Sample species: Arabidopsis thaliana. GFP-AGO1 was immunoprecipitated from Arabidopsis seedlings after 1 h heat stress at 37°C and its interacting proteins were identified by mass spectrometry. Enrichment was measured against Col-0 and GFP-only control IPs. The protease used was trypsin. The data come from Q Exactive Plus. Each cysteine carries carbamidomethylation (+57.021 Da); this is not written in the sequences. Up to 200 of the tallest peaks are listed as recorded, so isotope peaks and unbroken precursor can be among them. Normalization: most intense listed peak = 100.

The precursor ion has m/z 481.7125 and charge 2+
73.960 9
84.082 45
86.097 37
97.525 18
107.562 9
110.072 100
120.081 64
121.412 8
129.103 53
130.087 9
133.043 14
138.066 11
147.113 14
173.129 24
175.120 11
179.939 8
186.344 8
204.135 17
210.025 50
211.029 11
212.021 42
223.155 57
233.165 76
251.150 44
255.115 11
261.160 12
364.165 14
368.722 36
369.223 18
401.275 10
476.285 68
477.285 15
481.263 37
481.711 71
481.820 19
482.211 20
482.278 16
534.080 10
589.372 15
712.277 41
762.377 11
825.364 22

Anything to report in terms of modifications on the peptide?
Modifications to report: none.

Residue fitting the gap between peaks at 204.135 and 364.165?
Between the peaks lies a gap of 160.030, matching cysteine (C) with carbamidomethylation, for which the residue mass is 160.031.

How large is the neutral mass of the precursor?
It comes to 961.410 Da, via (m/z − 1.00728) × 2.

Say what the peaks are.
{"147.113": "y1 +K", "204.135": "y2 +G", "364.165": "y3 +C", "712.277": "y6 +CST", "825.364": "y7 +L", "251.150": "b2 +HL", "129.103": "y1-H2O", "130.087": "y1-NH3", "223.155": "a2", "481.711": "p++", "84.082": "immonium K-NH3", "86.097": "immonium L/I", "110.072": "immonium H", "133.043": "immonium C(cam)", "482.211": "p++ isotope"}

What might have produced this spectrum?
HLCSTCGK
Probability correct: 99%

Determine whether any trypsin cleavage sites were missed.
No.

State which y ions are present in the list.
y1, y2, y3, y6 and y7.

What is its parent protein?
Methionyl-tRNA synthetase (At5g10695, Q8RXY3), residues 54 to 61.